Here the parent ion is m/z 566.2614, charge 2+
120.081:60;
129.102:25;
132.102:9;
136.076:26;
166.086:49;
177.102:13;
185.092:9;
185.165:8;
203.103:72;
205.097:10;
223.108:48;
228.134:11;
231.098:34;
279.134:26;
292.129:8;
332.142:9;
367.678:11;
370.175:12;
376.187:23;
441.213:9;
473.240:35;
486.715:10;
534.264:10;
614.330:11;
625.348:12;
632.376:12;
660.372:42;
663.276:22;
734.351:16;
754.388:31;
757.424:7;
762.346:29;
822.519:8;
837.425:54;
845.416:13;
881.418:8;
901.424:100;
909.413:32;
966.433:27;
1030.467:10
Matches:
- TEM[Oxidation]ERVFGF (very strong, 99%)
Modifications: oxidation on M3
Formula: C50H74N12O16S
Calculated monoisotopic mass: 1130.5066 Da
Precursor error: +1.4 ppm
Matched intensity: 68%
Bonds covered: 8 of 8
Protein's organism: Homo sapiens
Neutral mass: 1130.508 Da
Peaks accounted for:
120.081:60 imm F;
129.102:25 n/a;
132.102:9 n/a;
136.076:26 n/a;
166.086:49 y1;
177.102:13 n/a;
185.092:9 n/a;
185.165:8 n/a;
203.103:72 a2;
205.097:10 y2-H2O;
223.108:48 y2;
228.134:11 n/a;
231.098:34 b2;
279.134:26 n/a;
292.129:8 n/a;
332.142:9 b5++;
367.678:11 n/a;
370.175:12 y3;
376.187:23 n/a;
441.213:9 n/a;
473.240:35 n/a;
486.715:10 n/a;
534.264:10 precursor-CH4SO++;
614.330:11 n/a;
625.348:12 y5;
632.376:12 n/a;
660.372:42 n/a;
663.276:22 b5;
734.351:16 a6;
754.388:31 y6;
757.424:7 n/a;
762.346:29 b6;
822.519:8 n/a;
837.425:54 y7-CH4SO;
845.416:13 b7-CH4SO;
881.418:8 a7;
901.424:100 y7;
909.413:32 b7;
966.433:27 b8;
1030.467:10 y8

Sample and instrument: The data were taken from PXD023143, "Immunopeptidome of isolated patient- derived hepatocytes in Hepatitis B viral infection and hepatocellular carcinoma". In terms of species, the sample is from Homo sapiens. The sample: extract: HLA-I bound peptides (immunoprecipitation). Digestion: none; peptides measured without protease treatment. Acquisition: HCD on Orbitrap Fusion Lumos.